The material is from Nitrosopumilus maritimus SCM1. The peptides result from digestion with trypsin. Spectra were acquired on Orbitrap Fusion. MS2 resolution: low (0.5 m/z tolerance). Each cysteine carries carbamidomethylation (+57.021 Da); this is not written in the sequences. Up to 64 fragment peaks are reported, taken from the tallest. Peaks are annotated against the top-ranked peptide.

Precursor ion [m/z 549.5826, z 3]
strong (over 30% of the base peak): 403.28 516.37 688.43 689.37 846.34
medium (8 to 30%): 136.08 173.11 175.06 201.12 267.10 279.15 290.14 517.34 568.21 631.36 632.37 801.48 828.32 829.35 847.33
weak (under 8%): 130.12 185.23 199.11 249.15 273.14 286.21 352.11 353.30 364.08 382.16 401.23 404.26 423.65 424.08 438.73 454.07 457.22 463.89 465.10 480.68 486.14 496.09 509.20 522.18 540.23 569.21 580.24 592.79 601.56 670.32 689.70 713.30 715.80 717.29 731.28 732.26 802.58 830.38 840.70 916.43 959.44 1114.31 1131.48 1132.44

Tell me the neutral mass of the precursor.
It is 1645.726 Da, since (m/z − 1.00728) × 3 gives that value.

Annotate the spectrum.
175.06 (y(1) +R); 290.14 (y(2) +D); 403.28 (y(3) +L); 516.37 (y(4) +L); 631.36 (y(5) +D); 688.43 (y(6) +G); 801.48 (y(7) +L); 401.23 (y(7)++); 916.43 (y(8) +D); 267.10 (b(2) +EH); 382.16 (b(3) +D); 568.21 (b(5) +GE); 731.28 (b(6) +Y); 846.34 (b(7) +D); 423.65 (b(7)++); 959.44 (b(8) +L); 1131.48 (b(10) +GD); 273.14 (y(2)-NH3); 249.15 (b(2)-H2O); 713.30 (b(6)-H2O); 828.32 (b(7)-H2O); 136.08 (imm(Y)); 404.26 (y(3) isotope); 517.34 (y(4) isotope); 569.21 (b(5) isotope); 632.37 (y(5) isotope); 689.37 (y(6) isotope); 802.58 (y(7) isotope); 829.35 (b(7)-H2O isotope); 847.33 (b(7) isotope); 1132.44 (b(10) isotope)

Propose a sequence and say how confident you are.
EHDGEYDLGDLLDR [0.99]

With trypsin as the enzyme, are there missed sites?
Zero.